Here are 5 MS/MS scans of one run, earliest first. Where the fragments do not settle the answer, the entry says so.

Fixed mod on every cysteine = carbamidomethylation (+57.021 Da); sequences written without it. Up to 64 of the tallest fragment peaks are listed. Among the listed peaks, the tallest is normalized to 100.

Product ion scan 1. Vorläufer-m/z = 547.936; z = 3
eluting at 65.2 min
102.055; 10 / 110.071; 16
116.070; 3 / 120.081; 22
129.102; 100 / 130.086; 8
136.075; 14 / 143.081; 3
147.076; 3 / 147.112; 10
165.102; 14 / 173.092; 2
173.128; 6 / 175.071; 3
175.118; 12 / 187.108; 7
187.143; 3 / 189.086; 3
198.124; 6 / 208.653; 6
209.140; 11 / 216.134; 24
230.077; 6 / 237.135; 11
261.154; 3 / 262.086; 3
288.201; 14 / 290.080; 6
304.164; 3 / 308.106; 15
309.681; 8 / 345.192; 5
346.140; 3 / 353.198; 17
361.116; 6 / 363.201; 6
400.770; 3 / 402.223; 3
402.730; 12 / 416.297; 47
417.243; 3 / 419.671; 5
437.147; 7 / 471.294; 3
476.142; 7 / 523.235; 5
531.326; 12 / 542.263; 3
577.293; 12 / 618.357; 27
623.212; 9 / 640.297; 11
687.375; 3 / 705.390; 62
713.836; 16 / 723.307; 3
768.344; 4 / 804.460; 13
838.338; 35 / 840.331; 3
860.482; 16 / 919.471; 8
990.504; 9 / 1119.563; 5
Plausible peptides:
1. SKFCEADVSSDLRK [99%]
Ions assigned: imm E = 102.055; imm F = 120.081; y1-H2O = 129.102; y1-NH3 = 130.086; SS-CO internal = 147.076; y1 = 147.112; SS internal = 175.071; VS internal = 187.108; b2-H2O = 198.124; y3²⁺ = 208.653; b2 = 216.134; CE-CO internal = 262.086; CE internal = 290.080; FC internal = 308.106; y5²⁺ = 309.681; b3-H2O = 345.192; y6²⁺ = 353.198; CEA internal = 361.116; b3 = 363.201; y7²⁺ = 402.730; y3 = 416.297; b7²⁺ = 419.671; FCE internal = 437.147; CEAD internal = 476.142; b4 = 523.235; y4 = 531.326; p-NH3³⁺ = 542.263; y5 = 618.357; y11²⁺ = 640.297; y6-H2O = 687.375; y6 = 705.390; y12²⁺ = 713.836; b6 = 723.307; y7 = 804.460; b7 = 838.338; y8 = 919.471; y9 = 990.504; y10 = 1119.563

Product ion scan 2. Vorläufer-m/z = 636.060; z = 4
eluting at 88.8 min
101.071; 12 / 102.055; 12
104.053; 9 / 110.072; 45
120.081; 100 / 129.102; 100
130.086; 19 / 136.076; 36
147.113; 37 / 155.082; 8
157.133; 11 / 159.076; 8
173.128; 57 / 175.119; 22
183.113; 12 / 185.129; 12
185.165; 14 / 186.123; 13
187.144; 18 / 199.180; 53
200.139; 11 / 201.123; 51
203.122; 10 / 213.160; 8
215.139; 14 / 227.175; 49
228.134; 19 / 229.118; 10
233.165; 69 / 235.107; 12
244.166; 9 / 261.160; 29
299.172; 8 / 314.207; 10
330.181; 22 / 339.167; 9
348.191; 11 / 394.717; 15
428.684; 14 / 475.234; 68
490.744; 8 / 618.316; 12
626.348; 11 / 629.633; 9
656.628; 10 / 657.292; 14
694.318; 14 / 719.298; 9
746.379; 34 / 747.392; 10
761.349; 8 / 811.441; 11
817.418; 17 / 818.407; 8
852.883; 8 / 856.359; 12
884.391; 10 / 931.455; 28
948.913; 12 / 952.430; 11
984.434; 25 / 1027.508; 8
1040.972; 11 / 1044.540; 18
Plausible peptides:
1. IFSIIAEGEM(ox)HEAIKHEDPCAK [90%]
Ions assigned: imm E = 102.055; imm M = 104.053; imm H = 110.072; imm F = 120.081; y1-H2O = 129.102; y1-NH3 = 130.086; y1 = 147.113; IA-CO internal = 157.133; IA internal = 185.129; II-CO internal = 199.180; y2-H2O = 200.139; y2-NH3 = 201.123; II internal = 227.175; a2 = 233.165; FS internal = 235.107; b2 = 261.160; SII internal = 314.207; b3-H2O = 330.181; b3 = 348.191; y7²⁺ = 428.684; y4 = 475.234; y17³⁺ = 656.628; y18³⁺ = 694.318; y6 = 719.298; y7 = 856.359; y15²⁺ = 884.391; y16²⁺ = 948.913; y17-CH4SO²⁺ = 952.430; y17²⁺ = 984.434; y18²⁺ = 1040.972

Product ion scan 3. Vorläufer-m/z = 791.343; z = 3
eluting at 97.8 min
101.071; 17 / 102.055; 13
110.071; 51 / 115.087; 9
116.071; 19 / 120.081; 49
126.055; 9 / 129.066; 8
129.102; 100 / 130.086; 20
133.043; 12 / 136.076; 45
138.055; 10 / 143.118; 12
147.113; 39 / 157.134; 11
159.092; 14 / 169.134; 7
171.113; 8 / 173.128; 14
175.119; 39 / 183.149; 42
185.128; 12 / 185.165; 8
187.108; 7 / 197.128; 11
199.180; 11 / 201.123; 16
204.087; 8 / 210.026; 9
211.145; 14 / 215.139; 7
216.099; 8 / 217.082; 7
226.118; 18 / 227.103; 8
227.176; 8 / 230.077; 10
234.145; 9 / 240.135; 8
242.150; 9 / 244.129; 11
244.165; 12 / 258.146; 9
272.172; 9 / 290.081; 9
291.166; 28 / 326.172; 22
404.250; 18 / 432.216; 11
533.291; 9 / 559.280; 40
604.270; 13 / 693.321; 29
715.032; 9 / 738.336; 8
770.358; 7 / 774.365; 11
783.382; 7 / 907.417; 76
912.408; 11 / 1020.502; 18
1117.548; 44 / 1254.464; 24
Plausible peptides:
1. DKSTNCFGDNDPIDVCEIGSK selected as M+1 [85%]
Ions assigned: imm E = 102.055; imm F = 120.081; y1-H2O = 129.102; y1-NH3 = 130.086; imm C(cam) = 133.043; y1 = 147.113; b2-H2O = 226.118; b2-NH3 = 227.103; y2 = 234.145; b2 = 244.129; y5-H2O²⁺ = 258.146; y3 = 291.166; DPI internal = 326.172; y4 = 404.250; y5 = 533.291; y10²⁺ = 559.280; y6 = 693.321; y8 = 907.417; y9 = 1020.502; y10 = 1117.548; b11 = 1254.464

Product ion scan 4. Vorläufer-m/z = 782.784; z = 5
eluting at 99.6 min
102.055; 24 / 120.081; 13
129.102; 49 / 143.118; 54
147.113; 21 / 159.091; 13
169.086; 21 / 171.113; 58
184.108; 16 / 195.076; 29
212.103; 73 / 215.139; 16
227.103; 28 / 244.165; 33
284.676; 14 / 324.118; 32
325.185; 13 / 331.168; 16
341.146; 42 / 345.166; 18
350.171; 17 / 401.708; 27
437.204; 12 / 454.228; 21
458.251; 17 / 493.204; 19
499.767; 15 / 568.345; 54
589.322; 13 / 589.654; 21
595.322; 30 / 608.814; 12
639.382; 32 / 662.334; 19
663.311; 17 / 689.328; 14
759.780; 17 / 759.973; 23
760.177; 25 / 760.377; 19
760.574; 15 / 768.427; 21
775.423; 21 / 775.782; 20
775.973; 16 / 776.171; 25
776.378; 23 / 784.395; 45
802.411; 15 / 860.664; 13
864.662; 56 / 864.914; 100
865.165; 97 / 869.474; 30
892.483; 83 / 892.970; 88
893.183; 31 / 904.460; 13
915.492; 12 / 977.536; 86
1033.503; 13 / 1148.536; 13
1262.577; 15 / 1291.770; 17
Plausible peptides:
1. NPELPNAAQAQKEEQLKIDEAESLNDEELEEKEK selected as M+1 [65%]
2. NPELPN(deam)AAQAQKEEQLKIDEAESLNDEELEEKEK [10%]
3. NPELPNAAQ(deam)AQKEEQLKIDEAESLNDEELEEKEK [5%]
Ions assigned for the first candidate: imm E = 102.055; y1-H2O = 129.102; y1 = 147.113; a2 = 184.108; b2-NH3 = 195.076; b2 = 212.103; b3-NH3 = 324.118; b3 = 341.146; b4-NH3 = 437.204; b4 = 454.228; y5 = 662.334; y33⁵⁺ = 759.780; y6 = 775.423; y7 = 904.460; y8 = 1033.503; y9 = 1148.536; y10 = 1262.577

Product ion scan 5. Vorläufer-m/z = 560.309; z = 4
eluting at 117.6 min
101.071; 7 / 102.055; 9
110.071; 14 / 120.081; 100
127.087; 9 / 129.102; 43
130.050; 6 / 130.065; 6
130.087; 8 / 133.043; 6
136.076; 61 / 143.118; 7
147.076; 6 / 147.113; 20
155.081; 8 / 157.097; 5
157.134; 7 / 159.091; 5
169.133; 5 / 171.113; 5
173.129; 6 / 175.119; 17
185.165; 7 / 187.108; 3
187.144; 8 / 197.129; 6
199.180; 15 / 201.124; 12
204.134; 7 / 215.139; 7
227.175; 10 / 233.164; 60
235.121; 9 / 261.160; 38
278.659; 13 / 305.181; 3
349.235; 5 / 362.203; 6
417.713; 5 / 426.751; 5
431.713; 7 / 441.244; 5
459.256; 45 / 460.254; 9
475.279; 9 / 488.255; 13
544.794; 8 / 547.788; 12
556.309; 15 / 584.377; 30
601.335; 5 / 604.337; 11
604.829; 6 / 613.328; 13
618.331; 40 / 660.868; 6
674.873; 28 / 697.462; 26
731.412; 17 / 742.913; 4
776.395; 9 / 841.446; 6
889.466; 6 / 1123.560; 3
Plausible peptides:
1. FINEDRLPHLLLYGPPGTGK selected as M+1 [90%]
Ions assigned: imm E = 102.055; imm H = 110.071; imm F = 120.081; GP-CO internal = 127.087; y1-H2O = 129.102; y1-NH3 = 130.087; imm Y = 136.076; y1 = 147.113; GP internal = 155.081; y2-NH3 = 187.108; LL-CO internal = 199.180; y2 = 204.134; LL internal = 227.175; a2 = 233.164; b2 = 261.160; y6²⁺ = 278.659; y3 = 305.181; y4 = 362.203; y5-H2O = 441.244; y5 = 459.256; y6 = 556.309; y7 = 613.328; b10²⁺ = 618.331; b11²⁺ = 674.873; b12²⁺ = 731.412; y8 = 776.395; b14²⁺ = 841.446; y9 = 889.466

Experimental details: The sample under study is from Homo sapiens. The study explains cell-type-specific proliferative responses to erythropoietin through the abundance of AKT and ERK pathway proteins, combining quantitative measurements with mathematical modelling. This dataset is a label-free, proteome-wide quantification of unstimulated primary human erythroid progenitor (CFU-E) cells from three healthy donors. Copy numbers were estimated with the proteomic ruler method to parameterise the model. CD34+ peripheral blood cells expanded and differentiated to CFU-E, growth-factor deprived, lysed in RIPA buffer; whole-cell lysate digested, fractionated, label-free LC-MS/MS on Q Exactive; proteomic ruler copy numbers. Experimental condition: strain: primary erythroid progenitor (CFU-E) cells; material: whole cell lysate; clinical group: healthy donor; treatment: unstimulated, growth factor deprived; method: label-free LC-MS/MS, Q Exactive. Enzyme used for proteolysis: trypsin. The technique used to fragment the peptides was HCD.